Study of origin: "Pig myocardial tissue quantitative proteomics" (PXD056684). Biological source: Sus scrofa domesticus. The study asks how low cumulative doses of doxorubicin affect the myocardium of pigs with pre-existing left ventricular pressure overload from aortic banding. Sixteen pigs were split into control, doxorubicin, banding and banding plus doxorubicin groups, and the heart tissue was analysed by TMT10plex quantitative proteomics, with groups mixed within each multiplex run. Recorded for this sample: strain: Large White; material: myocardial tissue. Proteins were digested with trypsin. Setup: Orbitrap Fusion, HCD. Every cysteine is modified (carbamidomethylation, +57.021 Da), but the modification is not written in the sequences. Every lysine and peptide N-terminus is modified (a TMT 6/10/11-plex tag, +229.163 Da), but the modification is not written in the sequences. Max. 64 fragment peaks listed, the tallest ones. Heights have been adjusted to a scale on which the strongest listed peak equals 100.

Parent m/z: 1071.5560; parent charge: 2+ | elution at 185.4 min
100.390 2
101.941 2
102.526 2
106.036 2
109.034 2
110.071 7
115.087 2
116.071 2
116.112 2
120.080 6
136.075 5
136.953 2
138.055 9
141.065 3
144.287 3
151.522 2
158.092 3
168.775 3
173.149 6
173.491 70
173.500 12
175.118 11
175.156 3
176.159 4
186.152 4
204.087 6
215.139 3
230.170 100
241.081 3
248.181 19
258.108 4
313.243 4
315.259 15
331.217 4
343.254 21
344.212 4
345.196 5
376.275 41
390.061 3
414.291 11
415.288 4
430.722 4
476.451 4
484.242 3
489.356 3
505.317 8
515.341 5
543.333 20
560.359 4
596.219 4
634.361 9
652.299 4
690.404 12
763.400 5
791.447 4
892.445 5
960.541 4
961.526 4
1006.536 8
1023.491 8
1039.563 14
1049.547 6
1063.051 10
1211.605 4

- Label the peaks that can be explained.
  376.275 y1+
505.317 y2+
634.361 y3+
763.400 y4+
892.445 y5+
1023.491 y6+
343.254 b1+
414.291 b2+
543.333 b3+
690.404 b4+
791.447 b5+
1006.536 b7+
315.259 a1+
515.341 a3+
1063.051 prec-NH3++
120.080 F immonium
230.170 whole tag

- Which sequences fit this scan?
  - IAEFTTNLMEEEEK: 99%